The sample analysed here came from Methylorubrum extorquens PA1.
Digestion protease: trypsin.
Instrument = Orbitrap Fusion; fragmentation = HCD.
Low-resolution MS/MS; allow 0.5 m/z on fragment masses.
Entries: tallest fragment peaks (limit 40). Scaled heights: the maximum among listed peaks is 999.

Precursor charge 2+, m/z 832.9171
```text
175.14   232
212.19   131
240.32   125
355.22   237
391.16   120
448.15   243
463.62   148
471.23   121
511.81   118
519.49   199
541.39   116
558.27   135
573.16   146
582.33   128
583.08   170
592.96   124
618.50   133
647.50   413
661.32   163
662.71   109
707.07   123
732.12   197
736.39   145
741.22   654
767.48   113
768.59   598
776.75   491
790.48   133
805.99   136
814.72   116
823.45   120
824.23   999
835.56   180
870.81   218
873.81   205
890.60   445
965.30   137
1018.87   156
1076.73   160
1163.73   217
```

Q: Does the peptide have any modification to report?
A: The answer is no.

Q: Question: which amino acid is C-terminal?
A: Arginine, written R.

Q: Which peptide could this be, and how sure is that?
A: IATSESWKDKASGER
Probability: 99%

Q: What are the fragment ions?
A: y1+ +R = 175.14, y4+ +SGE = 448.15, y5+ +A = 519.49, y6+ +K = 647.50, y8+ +KD = 890.60, y9+ +W = 1076.73, y10+ +S = 1163.73, y10++ = 582.33, y13++ +TSE = 741.22, y14++ +A = 776.75, b4-H2O+ = 355.22, p-H2O++ = 824.23